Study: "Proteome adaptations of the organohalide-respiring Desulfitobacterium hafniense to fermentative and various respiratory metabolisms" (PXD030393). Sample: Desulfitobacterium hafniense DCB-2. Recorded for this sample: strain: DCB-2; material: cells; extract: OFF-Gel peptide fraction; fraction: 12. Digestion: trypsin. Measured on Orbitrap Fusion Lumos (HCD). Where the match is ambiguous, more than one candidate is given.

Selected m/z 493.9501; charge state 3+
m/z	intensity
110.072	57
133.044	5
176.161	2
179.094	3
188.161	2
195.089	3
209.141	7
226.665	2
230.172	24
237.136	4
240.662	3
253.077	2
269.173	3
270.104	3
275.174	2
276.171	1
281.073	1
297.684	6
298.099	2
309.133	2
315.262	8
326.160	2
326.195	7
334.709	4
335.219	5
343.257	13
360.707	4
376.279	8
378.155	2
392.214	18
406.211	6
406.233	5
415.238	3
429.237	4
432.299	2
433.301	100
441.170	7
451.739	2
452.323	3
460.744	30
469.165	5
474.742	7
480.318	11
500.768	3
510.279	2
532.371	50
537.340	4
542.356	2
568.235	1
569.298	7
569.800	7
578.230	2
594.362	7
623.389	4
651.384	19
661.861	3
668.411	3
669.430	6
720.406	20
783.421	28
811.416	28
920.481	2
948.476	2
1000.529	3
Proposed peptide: [+229.1629]-IHGGGC[+57.0215]HVGK[+229.1629] 0.99
Mods: a TMT 6/10/11-plex tag on the N-terminus, carbamidomethylation on C6 and a TMT 6/10/11-plex tag on K10
Molecular formula: C58[13C]8H108N18[15N]2O16S
Matched intensity: 77%
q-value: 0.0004
Protein's organism: Desulfitobacterium hafniense
Residues the ladder does not order: none
Assignments: {"imm. H": 110.072, "imm. C(cam)": 133.044, "int. HG": 195.089, "int. HV-CO": 209.141, "intact tag": 230.172, "int. HV": 237.136, "b2 2+": 240.662, "b3 2+": 269.173, "int. C[+57.0215]H-CO": 270.104, "b4 2+": 297.684, "int. C[+57.0215]H": 298.099, "int. HGGG": 309.133, "a1": 315.262, "b5 2+": 326.195, "y4 2+": 335.219, "b1": 343.257, "y1": 376.279, "b6 2+": 406.211, "y5 2+": 415.238, "y2": 433.301, "a2": 452.323, "b7 2+": 474.742, "b2": 480.318, "y8 2+": 500.768, "y3": 532.371, "b3": 537.340, "y9 2+": 569.298, "y9 2+ iso1": 569.800, "b4": 594.362, "a5": 623.389, "b5": 651.384, "y4": 669.430, "a6": 783.421, "b6": 811.416, "a7": 920.481, "b7": 948.476, "y8": 1000.529}